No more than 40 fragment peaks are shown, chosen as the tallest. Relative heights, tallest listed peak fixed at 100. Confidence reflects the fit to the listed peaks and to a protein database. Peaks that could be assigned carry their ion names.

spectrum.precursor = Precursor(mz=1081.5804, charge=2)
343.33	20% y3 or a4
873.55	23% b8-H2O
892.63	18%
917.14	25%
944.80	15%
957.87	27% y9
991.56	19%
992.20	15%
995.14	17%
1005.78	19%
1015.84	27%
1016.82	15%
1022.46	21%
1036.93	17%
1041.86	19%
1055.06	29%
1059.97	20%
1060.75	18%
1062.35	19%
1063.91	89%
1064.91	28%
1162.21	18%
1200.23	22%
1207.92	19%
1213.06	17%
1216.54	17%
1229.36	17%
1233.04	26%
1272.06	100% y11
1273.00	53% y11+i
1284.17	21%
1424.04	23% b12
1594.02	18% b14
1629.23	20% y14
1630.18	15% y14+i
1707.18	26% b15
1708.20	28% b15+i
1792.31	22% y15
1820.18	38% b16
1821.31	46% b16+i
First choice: EAGLYDEIWQAFAVLIPVK (confidence 99%)
Modified residues: none; Elemental formula: C104H156N22O28; Precursor error: +0.1 ppm; Intensity explained: 44%; Bond coverage: 8 of 18

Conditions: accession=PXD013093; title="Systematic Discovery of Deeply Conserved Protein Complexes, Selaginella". The sample was obtained from Selaginella moellendorffii. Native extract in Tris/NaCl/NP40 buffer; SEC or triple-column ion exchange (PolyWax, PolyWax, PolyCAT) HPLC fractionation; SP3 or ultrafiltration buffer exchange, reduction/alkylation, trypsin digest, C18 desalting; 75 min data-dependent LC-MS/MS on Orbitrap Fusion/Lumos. Recorded for this sample: run type: fraction series; material: green tissue; extract: native protein extract, size exclusion chromatography; fraction: SEC fraction 20. Digest: trypsin. Instrument used: Orbitrap Fusion Lumos. Fragment tolerance: 0.5 m/z.